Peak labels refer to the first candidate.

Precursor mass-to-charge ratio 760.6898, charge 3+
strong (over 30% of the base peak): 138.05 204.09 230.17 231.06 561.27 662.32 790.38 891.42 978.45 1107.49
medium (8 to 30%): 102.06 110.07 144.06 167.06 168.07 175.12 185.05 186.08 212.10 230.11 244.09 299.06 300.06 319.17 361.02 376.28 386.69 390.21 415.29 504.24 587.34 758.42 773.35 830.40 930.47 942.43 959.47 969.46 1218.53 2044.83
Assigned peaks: imm. E = 102.06; y1 = 175.12; TQ-18 internal = 212.10; TQ internal = 230.11; tag ion = 230.17; b2 = 231.06; NE internal = 244.09; y3 = 319.17; y8-18(2+) = 386.69; y4 = 390.21; GK[TMT6plex] internal = 415.29; y6 = 561.27; GK[TMT6plex]GD internal = 587.34; y7 = 662.32; b5 = 758.42; y8-17 = 773.35; y8 = 790.38; y9 = 891.42; b7 = 930.47; y10 = 978.45; y11 = 1107.49; y12-18 = 1218.53
First choice: DDLGK[TMT6plex]GDNEESTQTGNAGSR
Estimated confidence: 0.99
Modified residues: a TMT 6/10/11-plex tag on K5
Precursor error: +0.5 ppm
Precursor neutral mass: 2279.048 Da

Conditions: The biological material was derived from Canis lupus familiaris. Sample details: material: cerebrospinal fluid. Digestion protease: trypsin. The instrument was Q Exactive Plus.